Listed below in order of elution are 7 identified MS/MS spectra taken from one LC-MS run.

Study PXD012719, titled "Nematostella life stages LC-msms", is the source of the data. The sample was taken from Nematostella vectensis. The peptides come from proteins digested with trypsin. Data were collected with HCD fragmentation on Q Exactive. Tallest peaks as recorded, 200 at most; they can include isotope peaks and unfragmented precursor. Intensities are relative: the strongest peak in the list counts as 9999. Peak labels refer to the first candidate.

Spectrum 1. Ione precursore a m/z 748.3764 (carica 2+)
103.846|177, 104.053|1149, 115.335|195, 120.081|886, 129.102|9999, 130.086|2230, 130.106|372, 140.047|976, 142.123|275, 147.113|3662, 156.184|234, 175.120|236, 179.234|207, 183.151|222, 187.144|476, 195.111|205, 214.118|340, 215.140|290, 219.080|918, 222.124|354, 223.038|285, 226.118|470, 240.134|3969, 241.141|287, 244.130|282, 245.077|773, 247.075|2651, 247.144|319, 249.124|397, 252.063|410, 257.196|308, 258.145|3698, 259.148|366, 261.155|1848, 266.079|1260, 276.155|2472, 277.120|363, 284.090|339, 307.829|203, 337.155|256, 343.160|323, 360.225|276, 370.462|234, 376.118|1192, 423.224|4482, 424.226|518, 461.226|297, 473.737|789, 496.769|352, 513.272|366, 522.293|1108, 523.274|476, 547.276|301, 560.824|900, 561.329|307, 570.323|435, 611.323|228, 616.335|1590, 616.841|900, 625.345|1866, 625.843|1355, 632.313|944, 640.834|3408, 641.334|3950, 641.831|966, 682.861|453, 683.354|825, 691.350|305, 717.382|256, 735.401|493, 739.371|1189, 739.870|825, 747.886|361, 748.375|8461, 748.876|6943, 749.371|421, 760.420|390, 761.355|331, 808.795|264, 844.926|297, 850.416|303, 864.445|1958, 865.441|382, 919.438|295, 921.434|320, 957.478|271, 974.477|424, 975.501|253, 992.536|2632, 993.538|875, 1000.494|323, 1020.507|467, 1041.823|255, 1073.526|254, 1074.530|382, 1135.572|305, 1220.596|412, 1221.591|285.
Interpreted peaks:
mz,ion
129.10,y1-H2O
748.38,precursor 2+
748.88,precursor 2+ M+1
423.22,y3
258.15,y2-H2O
147.11,y1
247.08,b2
992.54,y8
276.16,y2
130.09,y1-NH3
864.45,y7
625.35,y10 2+
616.34,y10-H2O 2+
625.84,y10 2+ M+1
376.12,b3
739.37,precursor-H2O 2+
104.05,imm. M
522.29,y4
632.31,b5
219.08,a2
560.82,y9 2+
616.84,y10-H2O 2+ M+1
120.08,imm. F
993.54,y8 M+1
739.87,precursor-H2O 2+ M+1
245.08,int. DE
424.23,y3 M+1
735.40,y6
682.86,y11 2+
974.48,b8
749.37,precursor 2+ M+2
1220.60,b10
249.12,int. FE-CO
865.44,y7 M+1
130.11,y1-H2O M+1
259.15,y2-H2O M+1
277.12,int. FE
496.77,y8 2+
214.12,int. NV
761.36,b6
343.16,int. ENV
247.14,int. VF
257.20,int. KK
561.33,y9 2+ M+1
1221.59,b10 M+1
717.38,y6-H2O
1073.53,b9
975.50,y8-NH3
Proposed peptide: MDEKKENVVFEK
ID confidence: 99%
Formula: C65H106N16O22S
Calculated monoisotopic mass: 1494.7388 Da
Mass error: -0.4 ppm

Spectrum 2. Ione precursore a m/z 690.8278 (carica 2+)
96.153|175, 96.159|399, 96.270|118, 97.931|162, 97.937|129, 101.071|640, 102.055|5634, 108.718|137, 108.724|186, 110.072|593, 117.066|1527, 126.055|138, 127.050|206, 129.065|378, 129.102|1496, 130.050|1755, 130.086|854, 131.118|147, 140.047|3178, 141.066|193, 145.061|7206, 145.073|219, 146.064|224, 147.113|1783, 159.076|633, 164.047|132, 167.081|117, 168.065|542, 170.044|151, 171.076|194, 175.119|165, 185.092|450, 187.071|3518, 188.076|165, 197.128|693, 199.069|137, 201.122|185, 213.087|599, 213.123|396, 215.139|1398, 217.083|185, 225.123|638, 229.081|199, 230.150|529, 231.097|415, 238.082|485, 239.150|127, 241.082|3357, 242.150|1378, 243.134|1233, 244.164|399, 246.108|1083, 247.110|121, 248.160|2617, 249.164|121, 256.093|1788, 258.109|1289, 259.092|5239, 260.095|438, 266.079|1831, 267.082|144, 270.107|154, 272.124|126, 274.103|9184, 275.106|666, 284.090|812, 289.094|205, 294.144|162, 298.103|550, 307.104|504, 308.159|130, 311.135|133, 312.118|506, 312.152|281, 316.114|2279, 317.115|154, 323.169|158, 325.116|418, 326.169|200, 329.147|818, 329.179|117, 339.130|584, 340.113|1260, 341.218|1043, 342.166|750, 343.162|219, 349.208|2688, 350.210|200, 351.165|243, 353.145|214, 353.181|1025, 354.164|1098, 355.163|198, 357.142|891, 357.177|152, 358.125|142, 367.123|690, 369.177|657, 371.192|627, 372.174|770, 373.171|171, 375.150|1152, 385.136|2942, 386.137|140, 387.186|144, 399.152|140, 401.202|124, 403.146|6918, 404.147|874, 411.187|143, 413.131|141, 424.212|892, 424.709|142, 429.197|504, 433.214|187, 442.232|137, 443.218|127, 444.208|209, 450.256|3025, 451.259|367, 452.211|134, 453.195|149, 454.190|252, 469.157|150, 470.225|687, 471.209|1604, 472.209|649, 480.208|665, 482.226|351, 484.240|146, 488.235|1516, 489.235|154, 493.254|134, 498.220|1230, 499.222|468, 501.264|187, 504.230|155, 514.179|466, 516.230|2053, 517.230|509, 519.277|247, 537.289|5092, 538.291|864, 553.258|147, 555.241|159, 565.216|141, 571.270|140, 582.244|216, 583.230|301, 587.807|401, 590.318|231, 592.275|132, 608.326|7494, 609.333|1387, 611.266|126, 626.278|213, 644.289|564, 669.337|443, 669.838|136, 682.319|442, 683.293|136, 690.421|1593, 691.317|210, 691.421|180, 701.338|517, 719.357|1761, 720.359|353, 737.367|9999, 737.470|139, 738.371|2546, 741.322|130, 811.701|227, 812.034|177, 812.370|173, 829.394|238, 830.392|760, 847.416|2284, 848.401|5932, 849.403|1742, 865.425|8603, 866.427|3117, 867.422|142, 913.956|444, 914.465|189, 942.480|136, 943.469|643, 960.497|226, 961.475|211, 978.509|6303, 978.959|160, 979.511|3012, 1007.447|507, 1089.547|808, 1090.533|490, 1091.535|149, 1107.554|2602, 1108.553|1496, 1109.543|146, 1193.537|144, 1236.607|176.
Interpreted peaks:
mz,ion
737.37,y7
274.10,b3
865.43,y8
608.33,y6
145.06,b2
403.15,b4
978.51,y9
848.40,y8-NH3
102.06,imm. E
259.09,int. EE
537.29,y5
187.07,int. GE
241.08,int. EE-H2O
866.43,y8 M+1
450.26,y4
979.51,y9 M+1
385.14,b4-H2O
349.21,y3
248.16,y2
1107.55,y10
738.37,y7 M+1
847.42,y8-H2O
316.11,int. GEE
516.23,b5
256.09,b3-H2O
147.11,y1
719.36,y7-H2O
849.40,y8-NH3 M+1
117.07,a2
488.24,a5
129.10,y1-H2O
1108.55,y10 M+1
215.14,int. EL-CO
609.33,y6 M+1
242.15,int. LQ
258.11,int. QE
243.13,int. EL
498.22,b5-H2O
375.15,a4
354.16,int. EEL-H2O
246.11,a3
353.18,int. ELQ-H2O
424.21,y8-H2O 2+
404.15,b4 M+1
538.29,y5 M+1
130.09,y1-NH3
329.15,int. QEA
1089.55,y10-H2O
372.17,int. EEL
275.11,b3 M+1
101.07,imm. Q
225.12,int. EL-H2O
159.08,int. AS
371.19,int. ELQ
644.29,b6
298.10,int. GEE-H2O
230.15,y2-H2O
517.23,b5 M+1
429.20,int. GEEL
1090.53,y10-NH3
499.22,b5-H2O M+1
682.32,precursor-NH3 2+
260.10,int. EE M+1
231.10,int. EE-CO
451.26,y4 M+1
720.36,y7-H2O M+1
519.28,y5-H2O
590.32,y6-H2O
960.50,y9-H2O
146.06,b2 M+1
626.28,b6-H2O
961.48,y9-NH3
127.05,b2-H2O
350.21,y3 M+1
141.07,int. AS-H2O
433.21,y8 2+
188.08,int. GE M+1
317.12,int. GEE M+1
489.24,a5 M+1
1091.54,y10-NH3 M+1
424.71,y8-H2O 2+ M+1
386.14,b4-H2O M+1
442.23,int. LQEA
311.14,int. QEA-H2O
249.16,y2 M+1
247.11,a3 M+1
Proposed peptide: SGEELQEASTTTK
ID confidence: 99%
Formula: C55H93N15O26
Calculated monoisotopic mass: 1379.6416 Da
Mass error: -0.4 ppm

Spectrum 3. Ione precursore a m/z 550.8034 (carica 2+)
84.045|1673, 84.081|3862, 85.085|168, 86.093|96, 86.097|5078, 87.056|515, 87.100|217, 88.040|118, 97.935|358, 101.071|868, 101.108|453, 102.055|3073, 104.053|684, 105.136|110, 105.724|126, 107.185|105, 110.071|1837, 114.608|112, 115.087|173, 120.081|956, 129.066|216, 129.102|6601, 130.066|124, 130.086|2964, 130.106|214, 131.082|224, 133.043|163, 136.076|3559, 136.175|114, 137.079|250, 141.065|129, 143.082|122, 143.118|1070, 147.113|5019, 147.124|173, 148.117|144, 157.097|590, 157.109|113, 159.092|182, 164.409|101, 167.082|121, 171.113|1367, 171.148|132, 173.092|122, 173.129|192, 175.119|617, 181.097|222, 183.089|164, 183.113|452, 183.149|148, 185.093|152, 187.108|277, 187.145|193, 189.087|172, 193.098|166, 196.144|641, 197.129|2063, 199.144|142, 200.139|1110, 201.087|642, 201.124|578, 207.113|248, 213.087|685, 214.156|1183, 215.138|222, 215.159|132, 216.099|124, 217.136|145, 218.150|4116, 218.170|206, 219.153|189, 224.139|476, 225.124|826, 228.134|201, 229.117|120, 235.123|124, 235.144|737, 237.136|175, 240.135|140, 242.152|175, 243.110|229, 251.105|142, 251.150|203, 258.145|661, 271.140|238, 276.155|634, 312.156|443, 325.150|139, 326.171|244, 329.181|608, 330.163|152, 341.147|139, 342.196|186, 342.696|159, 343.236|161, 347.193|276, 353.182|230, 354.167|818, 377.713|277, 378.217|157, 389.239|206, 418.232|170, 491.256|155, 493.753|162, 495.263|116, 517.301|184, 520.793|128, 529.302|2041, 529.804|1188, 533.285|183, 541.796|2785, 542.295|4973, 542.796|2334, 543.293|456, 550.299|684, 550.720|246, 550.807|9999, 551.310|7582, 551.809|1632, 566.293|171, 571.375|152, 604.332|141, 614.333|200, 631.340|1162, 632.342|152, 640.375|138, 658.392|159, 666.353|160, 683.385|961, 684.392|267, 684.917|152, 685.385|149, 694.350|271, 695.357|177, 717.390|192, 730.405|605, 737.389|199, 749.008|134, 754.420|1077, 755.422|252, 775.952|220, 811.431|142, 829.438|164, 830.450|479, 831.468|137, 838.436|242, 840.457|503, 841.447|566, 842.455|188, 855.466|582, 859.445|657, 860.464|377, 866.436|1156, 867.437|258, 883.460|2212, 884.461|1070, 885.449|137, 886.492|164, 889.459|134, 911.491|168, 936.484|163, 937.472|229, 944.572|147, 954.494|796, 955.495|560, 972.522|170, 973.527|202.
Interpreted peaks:
mz,ion
129.10,y1-H2O
86.10,imm. L/I
147.11,y1
542.30,precursor-NH3 2+
84.08,imm. K-NH3
102.06,imm. E
130.09,y1-NH3
541.80,precursor-H2O 2+
542.80,precursor-NH3 2+ M+1
84.05,imm. E-H2O
214.16,a2
631.34,y5
101.07,a1
225.12,b2-NH3
354.17,b3-NH3
954.49,b8
258.15,y2-H2O
859.45,y7
276.16,y2
730.41,y6
841.45,y7-H2O
955.50,b8 M+1
87.06,imm. N
224.14,b2-H2O
543.29,precursor-NH3 2+ M+2
101.11,imm. K
694.35,b6-H2O
353.18,b3-H2O
937.47,b8-NH3
87.10,imm. L/I M+1
130.11,y1-H2O M+1
389.24,y3
973.53,y8 M+1
842.46,y7-H2O M+1
517.30,y4
695.36,b6-H2O M+1
242.15,b2
566.29,b5-H2O
972.52,y8
85.09,imm. K-NH3 M+1
936.48,b8-H2O
632.34,y5 M+1
148.12,y1 M+1
215.16,a2 M+1
Proposed peptide: QLEVNQLEK
ID confidence: 99%
Formula: C47H81N13O17
Calculated monoisotopic mass: 1099.5873 Da
Mass error: +4.5 ppm

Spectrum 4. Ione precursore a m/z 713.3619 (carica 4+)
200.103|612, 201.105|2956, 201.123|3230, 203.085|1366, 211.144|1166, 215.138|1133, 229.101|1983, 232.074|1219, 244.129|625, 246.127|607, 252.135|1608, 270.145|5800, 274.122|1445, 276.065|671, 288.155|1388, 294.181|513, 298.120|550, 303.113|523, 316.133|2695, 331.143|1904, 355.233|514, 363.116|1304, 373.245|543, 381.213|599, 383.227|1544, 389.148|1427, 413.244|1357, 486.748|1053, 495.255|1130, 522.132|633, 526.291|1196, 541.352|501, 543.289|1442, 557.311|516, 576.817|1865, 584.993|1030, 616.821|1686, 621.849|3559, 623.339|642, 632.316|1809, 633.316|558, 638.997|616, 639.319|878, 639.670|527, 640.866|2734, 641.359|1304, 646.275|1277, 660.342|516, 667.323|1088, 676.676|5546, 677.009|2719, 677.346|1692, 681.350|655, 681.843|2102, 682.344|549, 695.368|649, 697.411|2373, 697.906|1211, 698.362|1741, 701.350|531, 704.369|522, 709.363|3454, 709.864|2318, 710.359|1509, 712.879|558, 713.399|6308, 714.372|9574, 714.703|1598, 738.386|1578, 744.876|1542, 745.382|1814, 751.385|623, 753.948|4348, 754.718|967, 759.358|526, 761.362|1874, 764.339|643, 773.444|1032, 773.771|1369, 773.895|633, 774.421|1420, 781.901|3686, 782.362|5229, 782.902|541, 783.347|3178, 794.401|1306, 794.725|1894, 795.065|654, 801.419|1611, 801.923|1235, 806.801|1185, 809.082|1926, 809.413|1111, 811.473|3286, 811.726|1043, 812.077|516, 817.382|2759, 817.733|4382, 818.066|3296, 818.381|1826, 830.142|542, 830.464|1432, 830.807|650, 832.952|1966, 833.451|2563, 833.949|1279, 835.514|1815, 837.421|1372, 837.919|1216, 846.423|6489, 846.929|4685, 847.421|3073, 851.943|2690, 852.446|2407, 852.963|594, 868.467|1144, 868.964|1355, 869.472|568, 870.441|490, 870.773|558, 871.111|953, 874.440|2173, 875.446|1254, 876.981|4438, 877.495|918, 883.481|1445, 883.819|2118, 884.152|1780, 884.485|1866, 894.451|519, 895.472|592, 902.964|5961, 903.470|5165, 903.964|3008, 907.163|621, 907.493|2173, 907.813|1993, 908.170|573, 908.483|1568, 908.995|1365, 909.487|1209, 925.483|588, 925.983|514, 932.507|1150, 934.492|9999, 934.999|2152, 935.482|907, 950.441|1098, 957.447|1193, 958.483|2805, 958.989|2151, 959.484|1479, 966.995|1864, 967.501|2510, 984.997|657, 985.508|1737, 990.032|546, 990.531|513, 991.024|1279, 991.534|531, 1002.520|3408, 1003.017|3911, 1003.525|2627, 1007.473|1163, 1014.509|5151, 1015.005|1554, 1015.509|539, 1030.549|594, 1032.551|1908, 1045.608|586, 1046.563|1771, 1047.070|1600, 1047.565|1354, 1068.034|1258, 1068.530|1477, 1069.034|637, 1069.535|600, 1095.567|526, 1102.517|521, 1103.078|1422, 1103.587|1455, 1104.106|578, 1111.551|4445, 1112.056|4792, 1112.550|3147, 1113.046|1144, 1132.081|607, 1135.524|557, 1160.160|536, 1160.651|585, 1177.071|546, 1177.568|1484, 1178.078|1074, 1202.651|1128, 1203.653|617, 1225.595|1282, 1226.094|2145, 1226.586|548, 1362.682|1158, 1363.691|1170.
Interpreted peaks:
mz,ion
846.42,y14 2+
902.96,y15 2+
270.15,b3-H2O
903.47,y15 2+ M+1
1112.06,y19 2+ M+1
846.93,y14 2+ M+1
1111.55,y19 2+
781.90,y13 2+
201.12,b2
1112.55,y19 2+ M+2
903.96,y15 2+ M+2
958.48,y16-NH3 2+
316.13,int. PMS
967.50,y16 2+ M+1
874.44,y7
958.99,y16-NH3 2+ M+1
1226.09,y21 2+ M+1
681.84,y11 2+
331.14,int. MAQ
761.36,y6
967.00,y16 2+
632.32,y5
985.51,y8-NH3
738.39,y12 2+
383.23,b4-H2O
1177.57,y20 2+ M+1
959.48,y16-NH3 2+ M+2
1068.53,y18 2+ M+1
288.16,b3
837.42,y14-H2O 2+
1225.60,y21 2+
1068.03,y18 2+
875.45,y7 M+1
837.92,y14-H2O 2+ M+1
1363.69,y11 M+1
1362.68,y11
1113.05,y19 2+ M+3
495.26,y4
1202.65,y10
1178.08,y20 2+ M+2
1069.03,y18 2+ M+2
1203.65,y10 M+1
1069.54,y18 2+ M+3
381.21,y3
633.32,y5 M+1
298.12,int. PMS-H2O
682.34,y11 2+ M+1
1226.59,y21 2+ M+2
1177.07,y20 2+
894.45,y15-NH3 2+
294.18,y2
Proposed peptide: ISSLPMSMAQLESLC(cam)SLKLEHNSFK
ID confidence: 99%
Formula: C123H204N32O39S3
Calculated monoisotopic mass: 2849.4126 Da
Mass error: +2.1 ppm

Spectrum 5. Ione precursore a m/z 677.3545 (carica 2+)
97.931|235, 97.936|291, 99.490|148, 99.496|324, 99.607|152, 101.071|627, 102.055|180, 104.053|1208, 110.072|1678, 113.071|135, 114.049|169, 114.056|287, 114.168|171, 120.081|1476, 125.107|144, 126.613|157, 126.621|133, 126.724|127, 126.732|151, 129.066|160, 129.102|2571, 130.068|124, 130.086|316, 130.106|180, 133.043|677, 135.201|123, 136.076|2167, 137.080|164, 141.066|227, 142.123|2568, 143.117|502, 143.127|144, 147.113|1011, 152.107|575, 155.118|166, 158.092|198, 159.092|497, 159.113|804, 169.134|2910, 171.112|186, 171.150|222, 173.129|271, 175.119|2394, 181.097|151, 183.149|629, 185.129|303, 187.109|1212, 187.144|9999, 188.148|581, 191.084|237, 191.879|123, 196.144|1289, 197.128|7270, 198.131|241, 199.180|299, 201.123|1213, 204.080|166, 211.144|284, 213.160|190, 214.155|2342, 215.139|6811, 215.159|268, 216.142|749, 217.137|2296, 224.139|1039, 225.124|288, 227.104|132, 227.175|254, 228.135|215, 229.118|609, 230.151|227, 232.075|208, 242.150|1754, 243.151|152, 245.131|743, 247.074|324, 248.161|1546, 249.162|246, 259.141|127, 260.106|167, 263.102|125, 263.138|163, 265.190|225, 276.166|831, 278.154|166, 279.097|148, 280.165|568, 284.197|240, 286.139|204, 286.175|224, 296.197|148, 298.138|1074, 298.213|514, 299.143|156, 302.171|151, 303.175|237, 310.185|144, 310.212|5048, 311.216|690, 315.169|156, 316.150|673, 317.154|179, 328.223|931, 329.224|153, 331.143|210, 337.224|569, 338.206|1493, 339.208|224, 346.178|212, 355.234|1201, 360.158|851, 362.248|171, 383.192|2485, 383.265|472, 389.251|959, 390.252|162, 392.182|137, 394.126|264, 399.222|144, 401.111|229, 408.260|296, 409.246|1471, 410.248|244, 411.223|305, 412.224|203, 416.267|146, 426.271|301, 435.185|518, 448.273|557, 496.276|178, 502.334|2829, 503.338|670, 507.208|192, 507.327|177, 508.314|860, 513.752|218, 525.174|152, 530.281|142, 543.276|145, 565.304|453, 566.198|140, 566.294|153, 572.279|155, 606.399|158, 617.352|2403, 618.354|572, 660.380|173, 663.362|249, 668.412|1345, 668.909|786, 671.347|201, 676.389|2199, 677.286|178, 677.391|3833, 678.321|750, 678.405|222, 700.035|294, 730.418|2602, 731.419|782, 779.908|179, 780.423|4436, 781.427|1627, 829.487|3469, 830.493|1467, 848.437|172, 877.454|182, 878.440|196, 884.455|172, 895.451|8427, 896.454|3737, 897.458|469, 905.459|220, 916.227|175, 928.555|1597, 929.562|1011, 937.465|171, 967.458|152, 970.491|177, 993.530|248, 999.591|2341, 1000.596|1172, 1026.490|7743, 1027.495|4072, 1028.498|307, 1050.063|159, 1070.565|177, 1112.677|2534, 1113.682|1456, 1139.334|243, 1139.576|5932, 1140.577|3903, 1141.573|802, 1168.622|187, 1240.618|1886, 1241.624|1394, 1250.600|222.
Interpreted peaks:
mz,ion
187.14,a2
895.45,y7
1026.49,y8
197.13,b2-H2O
215.14,b2
1139.58,y9
310.21,b3-H2O
780.42,y6
1027.50,y8 M+1
1140.58,y9 M+1
896.45,y7 M+1
502.33,y4
175.12,y1
217.14,int. LM-CO
136.08,imm. Y
1240.62,y10
781.43,y6 M+1
1241.62,y10 M+1
201.12,int. DL-CO
104.05,imm. M
389.25,y3
328.22,b3
360.16,int. LMD
276.17,y2
1141.57,y9 M+2
216.14,b2 M+1
245.13,int. LM
311.22,b3-H2O M+1
503.34,y4 M+1
229.12,int. DL
188.15,a2 M+1
897.46,y7 M+2
247.07,int. MD
1028.50,y8 M+2
199.18,int. LL-CO
394.13,int. DYD
227.18,int. LL
198.13,b2-H2O M+1
513.75,y8 2+
346.18,int. TLM
158.09,y1-NH3
507.21,int. DYDL
137.08,imm. Y M+1
390.25,y3 M+1
329.22,b3 M+1
279.10,int. DY
392.18,int. YDL
259.14,y2-NH3
Proposed peptide: ITLMDYDLLTR
ID confidence: 99%
Formula: C60H100N14O19S
Calculated monoisotopic mass: 1352.7010 Da
Mass error: -4.8 ppm

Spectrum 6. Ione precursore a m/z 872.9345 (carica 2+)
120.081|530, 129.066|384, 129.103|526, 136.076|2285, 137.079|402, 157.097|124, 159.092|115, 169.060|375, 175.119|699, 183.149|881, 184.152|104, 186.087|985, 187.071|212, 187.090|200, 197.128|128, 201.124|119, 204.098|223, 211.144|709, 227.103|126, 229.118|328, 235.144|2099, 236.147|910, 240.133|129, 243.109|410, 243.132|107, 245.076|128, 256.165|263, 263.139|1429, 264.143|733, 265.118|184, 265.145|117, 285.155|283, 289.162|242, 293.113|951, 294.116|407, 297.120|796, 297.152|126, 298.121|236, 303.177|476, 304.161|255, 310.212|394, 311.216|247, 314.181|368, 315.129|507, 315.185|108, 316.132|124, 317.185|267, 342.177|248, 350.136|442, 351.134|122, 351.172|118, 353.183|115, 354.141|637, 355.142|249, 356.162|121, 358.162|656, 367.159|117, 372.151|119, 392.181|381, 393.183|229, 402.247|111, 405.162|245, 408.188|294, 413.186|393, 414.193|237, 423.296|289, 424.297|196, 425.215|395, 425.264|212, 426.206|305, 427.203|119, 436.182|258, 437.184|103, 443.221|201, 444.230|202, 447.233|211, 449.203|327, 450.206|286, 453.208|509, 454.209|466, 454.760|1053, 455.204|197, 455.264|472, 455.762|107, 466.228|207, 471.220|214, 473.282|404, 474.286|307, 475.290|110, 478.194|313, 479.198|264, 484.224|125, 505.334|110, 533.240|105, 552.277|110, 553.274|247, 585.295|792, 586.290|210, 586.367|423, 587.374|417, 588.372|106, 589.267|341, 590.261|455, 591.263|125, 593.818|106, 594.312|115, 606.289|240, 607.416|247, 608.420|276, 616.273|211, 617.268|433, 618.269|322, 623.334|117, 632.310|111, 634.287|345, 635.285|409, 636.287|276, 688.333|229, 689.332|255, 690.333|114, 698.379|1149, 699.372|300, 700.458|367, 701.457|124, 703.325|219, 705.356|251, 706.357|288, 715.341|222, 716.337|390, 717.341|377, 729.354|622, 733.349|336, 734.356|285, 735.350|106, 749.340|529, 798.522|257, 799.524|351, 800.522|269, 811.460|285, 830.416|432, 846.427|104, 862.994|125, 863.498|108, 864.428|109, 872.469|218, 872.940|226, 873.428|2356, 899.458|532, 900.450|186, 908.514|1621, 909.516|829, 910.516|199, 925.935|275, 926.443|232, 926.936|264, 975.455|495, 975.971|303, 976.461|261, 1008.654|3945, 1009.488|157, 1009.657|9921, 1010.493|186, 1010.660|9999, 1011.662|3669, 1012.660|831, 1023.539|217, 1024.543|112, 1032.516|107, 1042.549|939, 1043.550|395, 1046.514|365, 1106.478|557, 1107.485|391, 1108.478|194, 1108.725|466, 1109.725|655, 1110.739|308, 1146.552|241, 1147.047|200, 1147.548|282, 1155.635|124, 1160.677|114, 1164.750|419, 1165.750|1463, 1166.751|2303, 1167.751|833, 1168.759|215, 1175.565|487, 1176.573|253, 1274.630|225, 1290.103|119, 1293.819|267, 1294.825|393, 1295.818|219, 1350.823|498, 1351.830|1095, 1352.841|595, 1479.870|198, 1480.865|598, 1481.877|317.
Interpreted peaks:
mz,ion
175.12,y1
358.16,b3
729.35,y6
899.46,y8
120.08,imm. F
1175.57,y10
1046.51,y9
229.12,b2
304.16,y2
1176.57,y10 M+1
872.94,precursor 2+
1274.63,y11
201.12,a2
864.43,precursor-NH3 2+
846.43,b7
Proposed peptide: IDELVEFGLPNVDER
ID confidence: 90%
Formula: C77H121N19O27
Calculated monoisotopic mass: 1743.8679 Da
Mass error: -7.7 ppm

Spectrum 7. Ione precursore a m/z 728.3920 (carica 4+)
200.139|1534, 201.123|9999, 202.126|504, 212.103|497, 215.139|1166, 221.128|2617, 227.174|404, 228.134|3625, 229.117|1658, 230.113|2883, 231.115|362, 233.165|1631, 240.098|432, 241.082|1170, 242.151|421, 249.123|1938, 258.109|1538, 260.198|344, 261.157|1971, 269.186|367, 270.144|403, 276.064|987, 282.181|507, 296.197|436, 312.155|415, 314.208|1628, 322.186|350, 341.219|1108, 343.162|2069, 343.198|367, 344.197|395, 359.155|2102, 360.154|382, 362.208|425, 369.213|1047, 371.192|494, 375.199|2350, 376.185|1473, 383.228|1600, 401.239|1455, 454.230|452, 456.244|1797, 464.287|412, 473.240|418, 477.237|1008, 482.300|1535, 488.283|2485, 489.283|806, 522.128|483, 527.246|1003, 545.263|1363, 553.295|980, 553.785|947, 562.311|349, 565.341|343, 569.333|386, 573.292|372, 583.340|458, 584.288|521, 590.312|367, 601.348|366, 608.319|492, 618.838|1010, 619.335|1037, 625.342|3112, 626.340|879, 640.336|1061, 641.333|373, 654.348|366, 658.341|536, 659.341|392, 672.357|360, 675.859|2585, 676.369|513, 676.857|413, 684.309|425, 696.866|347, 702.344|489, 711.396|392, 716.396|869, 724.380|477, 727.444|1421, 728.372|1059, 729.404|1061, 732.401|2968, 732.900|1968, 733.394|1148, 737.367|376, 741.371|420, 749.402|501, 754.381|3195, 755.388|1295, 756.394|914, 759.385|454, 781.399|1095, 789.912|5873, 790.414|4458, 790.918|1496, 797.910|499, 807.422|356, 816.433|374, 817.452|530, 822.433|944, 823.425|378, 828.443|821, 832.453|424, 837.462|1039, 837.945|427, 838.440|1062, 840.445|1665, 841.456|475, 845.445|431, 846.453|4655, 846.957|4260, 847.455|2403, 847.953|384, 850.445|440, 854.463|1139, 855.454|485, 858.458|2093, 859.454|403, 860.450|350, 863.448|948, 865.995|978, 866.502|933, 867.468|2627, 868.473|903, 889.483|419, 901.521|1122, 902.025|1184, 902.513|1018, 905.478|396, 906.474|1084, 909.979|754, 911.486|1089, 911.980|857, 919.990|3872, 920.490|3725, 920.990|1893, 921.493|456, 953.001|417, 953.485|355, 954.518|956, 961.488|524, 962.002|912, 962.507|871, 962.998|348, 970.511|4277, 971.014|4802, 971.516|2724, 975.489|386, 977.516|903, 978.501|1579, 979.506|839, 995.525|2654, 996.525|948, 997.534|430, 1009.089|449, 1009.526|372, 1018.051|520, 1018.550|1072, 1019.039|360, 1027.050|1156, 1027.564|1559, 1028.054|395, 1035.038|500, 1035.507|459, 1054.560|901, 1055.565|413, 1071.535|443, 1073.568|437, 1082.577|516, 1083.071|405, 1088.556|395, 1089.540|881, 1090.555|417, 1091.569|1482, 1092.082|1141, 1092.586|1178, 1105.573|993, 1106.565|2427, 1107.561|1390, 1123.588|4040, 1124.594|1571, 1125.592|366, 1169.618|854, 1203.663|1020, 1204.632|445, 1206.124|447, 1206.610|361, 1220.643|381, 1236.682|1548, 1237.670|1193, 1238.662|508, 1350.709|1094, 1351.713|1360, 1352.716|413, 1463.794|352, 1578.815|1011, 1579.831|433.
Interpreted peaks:
mz,ion
201.12,b2
789.91,y13 2+
971.01,y16 2+ M+1
846.45,y14 2+
790.41,y13 2+ M+1
970.51,y16 2+
846.96,y14 2+ M+1
1123.59,y9
919.99,y15 2+
920.49,y15 2+ M+1
228.13,int. LN
754.38,y6
625.34,y5
732.40,y12 2+
230.11,int. TQ
971.52,y16 2+ M+2
995.53,y8
867.47,y7
221.13,int. TF-CO
675.86,y11 2+
488.28,y4
1106.57,y9-NH3
847.46,y14 2+ M+2
375.20,y3
359.16,int. TQE
858.46,b8
343.16,int. DLN
261.16,y2
732.90,y12 2+ M+1
249.12,int. TF
920.99,y15 2+ M+2
456.24,int. LDLN
840.45,b8-H2O
229.12,int. LD
314.21,b3
383.23,b4-H2O
978.50,y8-NH3
1124.59,y9 M+1
1236.68,y10
258.11,int. QE
482.30,b5-H2O
200.14,int. LN-CO
790.92,y13 2+ M+2
1091.57,y18 2+
376.19,int. FLD
401.24,b4
1107.56,y9-NH3 M+1
1351.71,y11 M+1
755.39,y6 M+1
215.14,int. LT
1027.05,y17 2+
341.22,int. LNI
781.40,y13-NH3 2+
1350.71,y11
911.49,y15-NH3 2+
1018.55,y17-NH3 2+
619.34,y10 2+ M+1
1578.82,y13
618.84,y10 2+
477.24,int. TFLD
1105.57,y9-H2O
553.30,y9-H2O 2+
954.52,b9-NH3
996.53,y8 M+1
553.79,y9-NH3 2+
756.39,y6 M+2
962.00,y16-NH3 2+
868.47,y7 M+1
977.52,y8-H2O
1054.56,b10-H2O
626.34,y5 M+1
962.51,y16-NH3 2+ M+1
911.98,y15-NH3 2+ M+1
979.51,y8-NH3 M+1
489.28,y4 M+1
1018.05,y17-H2O 2+
1082.58,y18-H2O 2+
202.13,b2 M+1
212.10,int. TQ-H2O
371.19,int. QEL
608.32,y5-NH3
583.34,b6-H2O
921.49,y15 2+ M+3
1206.12,y20 2+
850.45,y7-NH3
296.20,b3-H2O
1579.83,y13 M+1
240.10,int. QE-H2O
997.53,y8 M+2
837.95,y14-NH3 2+
362.21,int. LTF
242.15,int. IQ
1055.57,b10-H2O M+1
1352.72,y11 M+2
1083.07,y18-H2O 2+ M+1
227.17,int. LI
859.45,b8 M+1
344.20,int. LTF-H2O
711.40,b7-H2O
847.95,y14 2+ M+3
360.15,int. TQE M+1
737.37,y6-NH3
601.35,b6
1125.59,y9 M+2
231.12,int. TF-H2O
1463.79,y12
860.45,b8 M+2
Proposed peptide: SLISVTQELTFLDLNIQQIEHLNNK
ID confidence: 99%
Formula: C129H212N34O42
Calculated monoisotopic mass: 2909.5498 Da
Mass error: -3.8 ppm